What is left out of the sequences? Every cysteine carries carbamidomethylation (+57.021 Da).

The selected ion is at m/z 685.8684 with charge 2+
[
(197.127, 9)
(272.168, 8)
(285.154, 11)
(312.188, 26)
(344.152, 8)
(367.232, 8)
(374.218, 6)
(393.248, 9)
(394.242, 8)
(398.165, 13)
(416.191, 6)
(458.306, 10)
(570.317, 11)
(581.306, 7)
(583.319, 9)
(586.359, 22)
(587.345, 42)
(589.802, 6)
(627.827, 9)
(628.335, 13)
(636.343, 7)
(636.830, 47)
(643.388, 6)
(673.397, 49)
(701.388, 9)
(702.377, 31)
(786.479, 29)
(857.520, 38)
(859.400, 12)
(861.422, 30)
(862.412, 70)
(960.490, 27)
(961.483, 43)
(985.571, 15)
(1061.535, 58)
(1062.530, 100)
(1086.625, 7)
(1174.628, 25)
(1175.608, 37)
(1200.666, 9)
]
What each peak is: 197.127 b2, 272.168 y2, 312.188 internal-PIT, 393.248 b4-H2O, 570.317 y5-NH3, 587.345 y5, 627.827 y11-NH3(2+), 636.343 y11(2+), 701.388 y6, 861.422 y7, 960.490 y8, 1061.535 y9, 1174.628 y10
Sequences that fit:
1. VPITVCNLTTPR [very high, 99%]
Formula: C59H103N17O18S
Error: -12.0 ppm
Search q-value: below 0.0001
From protein: Ear6 protein (Ear6, Q923L7)
Location: 101-112
Taxon: Mus musculus
Order not shown by the fragments: L8-T10, P11-R12
Probable second peptide in the scan: AVNTQALSGAGILR, charge 2, m/z 685.89; its peaks: 285.154 b3, 458.306 y4, 673.397 y7, 786.479 y8, 857.520 y9, 985.571 y10, 1086.625 y11, 1200.666 y12

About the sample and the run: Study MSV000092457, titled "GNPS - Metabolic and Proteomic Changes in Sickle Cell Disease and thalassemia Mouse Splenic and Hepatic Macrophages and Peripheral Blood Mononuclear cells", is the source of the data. Source organism: Mus musculus. The protease used was trypsin. Acquisition instrument: timsTOF Pro 2.